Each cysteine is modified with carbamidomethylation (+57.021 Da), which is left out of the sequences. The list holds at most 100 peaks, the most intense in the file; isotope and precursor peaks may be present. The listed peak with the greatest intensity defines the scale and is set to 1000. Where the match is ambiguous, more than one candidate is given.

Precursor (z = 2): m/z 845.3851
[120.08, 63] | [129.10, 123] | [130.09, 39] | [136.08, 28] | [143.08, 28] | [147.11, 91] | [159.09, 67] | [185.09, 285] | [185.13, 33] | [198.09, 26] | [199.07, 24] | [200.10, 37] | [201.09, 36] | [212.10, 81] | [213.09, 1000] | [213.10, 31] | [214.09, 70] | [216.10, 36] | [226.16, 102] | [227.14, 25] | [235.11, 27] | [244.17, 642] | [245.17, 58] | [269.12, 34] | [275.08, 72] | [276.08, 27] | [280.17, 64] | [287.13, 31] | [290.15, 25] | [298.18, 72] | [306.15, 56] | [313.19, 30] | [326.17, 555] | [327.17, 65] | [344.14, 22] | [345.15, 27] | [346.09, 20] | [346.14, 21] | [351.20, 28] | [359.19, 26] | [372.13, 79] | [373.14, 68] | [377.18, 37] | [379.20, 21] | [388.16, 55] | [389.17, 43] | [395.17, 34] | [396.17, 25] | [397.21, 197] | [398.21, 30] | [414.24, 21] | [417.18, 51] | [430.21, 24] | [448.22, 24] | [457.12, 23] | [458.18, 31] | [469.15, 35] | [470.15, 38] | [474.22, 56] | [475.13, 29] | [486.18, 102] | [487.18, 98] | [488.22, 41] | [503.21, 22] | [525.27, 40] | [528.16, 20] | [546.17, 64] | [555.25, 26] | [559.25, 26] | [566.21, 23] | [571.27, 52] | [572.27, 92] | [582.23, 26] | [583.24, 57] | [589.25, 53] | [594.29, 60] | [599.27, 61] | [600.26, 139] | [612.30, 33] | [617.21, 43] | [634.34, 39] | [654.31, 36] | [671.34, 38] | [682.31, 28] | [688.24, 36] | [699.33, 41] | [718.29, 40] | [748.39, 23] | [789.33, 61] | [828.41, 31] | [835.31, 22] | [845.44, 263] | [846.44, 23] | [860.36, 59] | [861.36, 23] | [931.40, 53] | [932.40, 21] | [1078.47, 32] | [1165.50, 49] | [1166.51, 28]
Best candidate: (+26)-ADIAQSFAAAEDDDPK (90%)
Theoretical neutral mass: 1688.7530 Da
Intensity explained: 64%
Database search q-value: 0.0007
Protein match: Cytoplasmic filament protein A (cfpA, Q73PF7)
Assignments: 120.08 immonium F, 129.10 y1-H2O, 130.09 y1-NH3, 143.08 int. AA, 147.11 y1, 185.09 a2, 185.13 int. IA, 198.09 int. QS-H2O, 200.10 int. AQ, 201.09 int. AE, 213.09 b2, 214.09 b2 iso1, 216.10 int. QS, 226.16 y2-H2O, 227.14 y2-NH3, 235.11 int. SF, 244.17 y2, 245.17 y2 iso1, 269.12 int. AQS-H2O, 287.13 int. AQS, 290.15 int. FAA, 298.18 a3, 306.15 int. SFA, 313.19 int. IAQ, 326.17 b3, 327.17 b3 iso1, 346.09 int. DDD, 359.19 y3, 377.18 int. SFAA, 379.20 b4-H2O, 397.21 b4, 398.21 b4 iso1, 474.22 y4, 475.13 int. EDDD, 525.27 b5, 589.25 y5, 594.29 b6-H2O, 612.30 b6, 718.29 y6, 789.33 y7, 860.36 y8, 861.36 y8 iso1, 931.40 y9, 932.40 y9 iso1, 1078.47 y10, 1165.50 y11, 1166.51 y11 iso1

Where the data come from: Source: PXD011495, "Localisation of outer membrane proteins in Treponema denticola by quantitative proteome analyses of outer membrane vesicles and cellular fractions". Material from Treponema denticola ATCC 35405 was analysed. Sample details: strain: ATCC 35405. Enzyme used for proteolysis: trypsin. MS2 spectra: HCD, acquired on Q Exactive.